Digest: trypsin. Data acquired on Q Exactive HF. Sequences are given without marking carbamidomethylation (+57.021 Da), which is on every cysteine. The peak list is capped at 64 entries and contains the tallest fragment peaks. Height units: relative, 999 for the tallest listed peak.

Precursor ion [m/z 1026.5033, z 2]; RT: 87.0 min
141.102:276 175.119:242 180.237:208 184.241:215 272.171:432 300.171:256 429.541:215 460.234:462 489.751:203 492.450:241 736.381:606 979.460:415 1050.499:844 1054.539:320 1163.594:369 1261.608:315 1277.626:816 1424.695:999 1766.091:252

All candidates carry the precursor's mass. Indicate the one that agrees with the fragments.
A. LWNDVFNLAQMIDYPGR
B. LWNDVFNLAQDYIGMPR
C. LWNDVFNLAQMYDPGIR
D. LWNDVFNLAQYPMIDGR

LWNDVFNLAQDYIGMPR, option B. Number of matched b and y ions: 7 for A, 10 for B, 7 for C and 7 for D.

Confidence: confident
Peak identities: y12 = 1424.695; y9 = 1050.499; y11 = 1277.626; y6 = 736.381; y4 = 460.234; y2 = 272.171; y8 = 979.460; y10 = 1163.594; b2 = 300.171; y1 = 175.119